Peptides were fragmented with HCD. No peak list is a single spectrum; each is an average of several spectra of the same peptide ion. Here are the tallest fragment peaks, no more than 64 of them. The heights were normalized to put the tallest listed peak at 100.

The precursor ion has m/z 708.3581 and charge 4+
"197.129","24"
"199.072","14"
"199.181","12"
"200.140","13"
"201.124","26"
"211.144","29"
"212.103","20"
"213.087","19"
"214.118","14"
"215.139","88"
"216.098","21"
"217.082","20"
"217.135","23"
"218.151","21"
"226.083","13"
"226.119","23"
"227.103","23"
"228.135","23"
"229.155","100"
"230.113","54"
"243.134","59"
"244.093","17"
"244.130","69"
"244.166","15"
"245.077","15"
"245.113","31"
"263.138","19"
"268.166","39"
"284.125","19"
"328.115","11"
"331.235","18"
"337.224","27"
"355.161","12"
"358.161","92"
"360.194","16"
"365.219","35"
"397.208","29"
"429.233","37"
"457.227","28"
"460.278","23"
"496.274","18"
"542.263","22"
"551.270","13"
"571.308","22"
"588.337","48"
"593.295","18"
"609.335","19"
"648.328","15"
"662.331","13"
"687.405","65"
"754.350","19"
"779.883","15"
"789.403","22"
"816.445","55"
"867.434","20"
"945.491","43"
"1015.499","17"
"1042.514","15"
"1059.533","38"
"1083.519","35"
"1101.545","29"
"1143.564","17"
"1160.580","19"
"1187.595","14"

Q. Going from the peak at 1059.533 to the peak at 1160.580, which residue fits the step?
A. For a gap of 101.047, the match is threonine (T), with residue mass 101.048.

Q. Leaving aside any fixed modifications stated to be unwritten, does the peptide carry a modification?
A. None.

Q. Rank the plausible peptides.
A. IEDVPQEQRDIFSLTNEEVQELAK
Confidence: very high
Could also be: none

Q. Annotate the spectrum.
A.
mz,ion
200.140,y2-H2O
201.124,y2-NH3
215.139,a2
218.151,y2
243.134,b2
331.235,y3
355.161,internal PQE
358.161,b3
429.233,a4
457.227,b4
460.278,y4
542.263,internal QEQR
571.308,y5-NH3
588.337,y5
662.331,b11 2+
687.405,y6
754.350,internal PQEQRD
816.445,y7
945.491,y8
1042.514,y9-NH3
1059.533,y9
1143.564,y10-NH3
1160.580,y10
1187.595,y20 2+

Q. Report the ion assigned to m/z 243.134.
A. For m/z 243.134, the assignment is b2: the first 2 residues (IE), charge 1+.

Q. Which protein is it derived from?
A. Phosphoenolpyruvate synthase (ppsA, P23538), residues 281 to 304.

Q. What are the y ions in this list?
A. y2, y3, y4, y5, y6, y7, y8, y9, y10 and y20.